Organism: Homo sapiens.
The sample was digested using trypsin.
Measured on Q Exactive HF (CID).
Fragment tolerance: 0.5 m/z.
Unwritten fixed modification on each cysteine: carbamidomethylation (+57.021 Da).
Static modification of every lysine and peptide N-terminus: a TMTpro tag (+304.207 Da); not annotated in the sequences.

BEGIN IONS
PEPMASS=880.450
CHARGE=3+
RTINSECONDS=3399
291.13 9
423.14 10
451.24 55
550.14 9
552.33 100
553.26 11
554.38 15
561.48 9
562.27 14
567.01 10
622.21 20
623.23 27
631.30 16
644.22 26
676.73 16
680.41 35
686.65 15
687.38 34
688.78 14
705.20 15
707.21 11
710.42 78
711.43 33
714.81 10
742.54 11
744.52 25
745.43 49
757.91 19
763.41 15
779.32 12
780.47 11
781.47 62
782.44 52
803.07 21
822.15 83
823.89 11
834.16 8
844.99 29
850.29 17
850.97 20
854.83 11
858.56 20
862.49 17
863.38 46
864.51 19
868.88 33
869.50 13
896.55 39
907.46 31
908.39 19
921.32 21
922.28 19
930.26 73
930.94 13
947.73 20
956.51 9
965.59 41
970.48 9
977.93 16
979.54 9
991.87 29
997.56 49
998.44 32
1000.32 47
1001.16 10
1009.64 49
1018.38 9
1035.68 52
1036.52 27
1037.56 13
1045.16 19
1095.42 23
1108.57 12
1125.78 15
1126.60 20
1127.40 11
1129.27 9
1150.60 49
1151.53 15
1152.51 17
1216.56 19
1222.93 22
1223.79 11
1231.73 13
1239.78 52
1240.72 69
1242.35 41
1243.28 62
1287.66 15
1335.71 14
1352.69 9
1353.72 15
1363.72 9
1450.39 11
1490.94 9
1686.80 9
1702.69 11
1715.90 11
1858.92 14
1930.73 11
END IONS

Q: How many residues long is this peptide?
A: Peptide length = 18 residues.

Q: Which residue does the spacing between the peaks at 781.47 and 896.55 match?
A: The residue mass of aspartate (D) is 115.03, which matches the gap of 115.08.

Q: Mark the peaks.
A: [(451.24, "y1 +K"), (710.42, "y4 +SAT"), (781.47, "y5 +A"), (896.55, "y6 +D"), (997.56, "y7 +T"), (1125.78, "y8 +Q"), (1239.78, "y9 +N"), (1352.69, "y10 +L"), (745.43, "y11^2 +H"), (803.07, "y12^2 +D"), (930.94, "y14^2 +QQ"), (680.41, "b3 +CSQ"), (779.32, "b4 +V"), (907.46, "b5 +Q"), (1150.60, "b7 +QD"), (1287.66, "b8 +H"), (757.91, "b10^2 +LN"), (822.15, "b11^2 +Q"), (1858.92, "b13 +TD"), (930.26, "b13^2"), (965.59, "b14^2 +A"), (979.54, "y7-18"), (1108.57, "y8-17"), (1335.71, "y10-17"), (956.51, "b14-18^2"), (552.33, "b2 or y2"), (1715.90, "y13-17 or a12"), (711.43, "y4 iso1"), (908.39, "b5 iso1"), (998.44, "y7 iso1"), (1151.53, "b7 iso1")]

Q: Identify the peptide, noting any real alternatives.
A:
* CSQVQQDHLNQTDASATK: 99%